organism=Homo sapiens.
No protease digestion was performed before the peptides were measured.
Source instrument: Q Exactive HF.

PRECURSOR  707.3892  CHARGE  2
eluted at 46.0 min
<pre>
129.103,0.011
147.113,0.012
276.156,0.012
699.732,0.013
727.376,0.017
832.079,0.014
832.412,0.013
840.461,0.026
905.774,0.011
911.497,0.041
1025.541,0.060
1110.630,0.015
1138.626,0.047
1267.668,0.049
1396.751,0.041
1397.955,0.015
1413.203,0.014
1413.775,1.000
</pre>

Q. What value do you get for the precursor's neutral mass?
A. 1412.764 Da; that is (m/z − 1.00728) times 2.

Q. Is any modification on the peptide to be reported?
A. No reportable modification.

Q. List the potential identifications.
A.
* RIAEQELANLEK: firm

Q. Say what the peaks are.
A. 147.113: y1 | 276.156: y2 | 727.376: b6 | 840.461: b7 | 911.497: b8 | 1025.541: b9 | 1138.626: b10 | 1267.668: b11 | 129.103: y1-H2O | 1110.630: a10 | 1413.775: prec

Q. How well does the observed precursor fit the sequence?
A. That is an error of +1.1 ppm, since the calculated m/z is 707.3884.

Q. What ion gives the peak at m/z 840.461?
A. The annotation at m/z 840.461 is b7, which stands for the first 7 residues (RIAEQEL), charge 1+.

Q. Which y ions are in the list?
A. y1 and y2.

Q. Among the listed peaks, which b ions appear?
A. b6, b7, b8, b9, b10 and b11.